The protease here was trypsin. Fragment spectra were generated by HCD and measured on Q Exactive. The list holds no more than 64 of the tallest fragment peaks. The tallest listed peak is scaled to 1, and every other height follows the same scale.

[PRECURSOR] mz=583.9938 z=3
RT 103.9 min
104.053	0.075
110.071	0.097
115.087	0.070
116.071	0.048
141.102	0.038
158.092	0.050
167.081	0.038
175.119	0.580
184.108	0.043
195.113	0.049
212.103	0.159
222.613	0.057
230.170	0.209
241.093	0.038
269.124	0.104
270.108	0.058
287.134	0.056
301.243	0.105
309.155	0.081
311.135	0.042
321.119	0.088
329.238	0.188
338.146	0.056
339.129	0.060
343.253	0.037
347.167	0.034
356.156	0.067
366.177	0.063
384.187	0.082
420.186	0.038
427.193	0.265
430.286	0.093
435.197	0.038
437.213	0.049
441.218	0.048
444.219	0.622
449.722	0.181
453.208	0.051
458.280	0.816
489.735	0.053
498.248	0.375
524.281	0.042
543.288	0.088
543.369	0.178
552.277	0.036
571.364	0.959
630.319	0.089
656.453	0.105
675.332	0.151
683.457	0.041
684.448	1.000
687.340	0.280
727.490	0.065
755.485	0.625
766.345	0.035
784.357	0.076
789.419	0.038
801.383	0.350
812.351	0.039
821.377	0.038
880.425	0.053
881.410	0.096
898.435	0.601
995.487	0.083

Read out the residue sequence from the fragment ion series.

The precursor, m/z 583.9938 with charge state 3+, has neutral mass 1748.960 Da.

y ions in order from the C-terminus, measured from water plus a proton (19.018):
y1 175.119: +156.101 = R
y3 347.167: +172.048 = a mass that would fit D + G
y4 444.219: +97.052 = P
y5 543.288: +99.069 = V
y6 630.319: +87.031 = S
y7 687.340: +57.021 = G
y8 801.383: +114.043 = N
y9 898.435: +97.052 = P
y10 995.487: +97.052 = P
Subtract the last y ion from the whole peptide (MH+): 754.48 = a gap (residues unknown)

b ions in order from the N-terminus, measured from a proton (1.007):
b1 329.238: +328.231 = V with the terminal +229.16
b2 458.280: +129.042 = E
b3 571.364: +113.084 = L/I
b4 684.448: +113.084 = L/I
b5 755.485: +71.037 = A

Reading, N- to C-terminus: [TMT6plex]-VELLAPPNGSVP{172.048}R (unresolved stretches are given as masses). L is written for L/I.

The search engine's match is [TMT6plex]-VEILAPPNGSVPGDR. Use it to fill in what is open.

The gap of 172.048 is GD, calculated 172.048.
Its calculated mass is 1748.962 Da, and the precursor gives 1748.960.

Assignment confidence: 99%
Peak assignments: y1 +R = 175.119 | y3 +GD = 347.167 | y4 +P = 444.219 | y4++ = 222.613 | y5 +V = 543.288 | y6 +S = 630.319 | y7 +G = 687.340 | y8 +N = 801.383 | y9 +P = 898.435 | y9++ = 449.722 | y10 +P = 995.487 | y10++ = 498.248 | b1 +[TMT6plex]-V = 329.238 | b2 +E = 458.280 | b3 +I = 571.364 | b4 +L = 684.448 | b5 +A = 755.485 | y1-NH3 = 158.092 | y4-NH3 = 427.193 | y8-NH3 = 784.357 | y9-H2O = 880.425 | y9-NH3 = 881.410 | y10-NH3++ = 489.735 | a1 = 301.243 | a2 = 430.286 | a3 = 543.369 | a4 = 656.453 | a5 = 727.490 | int(PN-CO) = 184.108 | int(PP) = 195.113 | int(PN) = 212.103 | int(PNG) = 269.124 | int(PGD) = 270.108 | int(PPN) = 309.155 | int(PNGS) = 356.156 | int(PPNG) = 366.177 | int(PPNGS) = 453.208 | int(PPNGSV) = 552.277 | tag ion = 230.170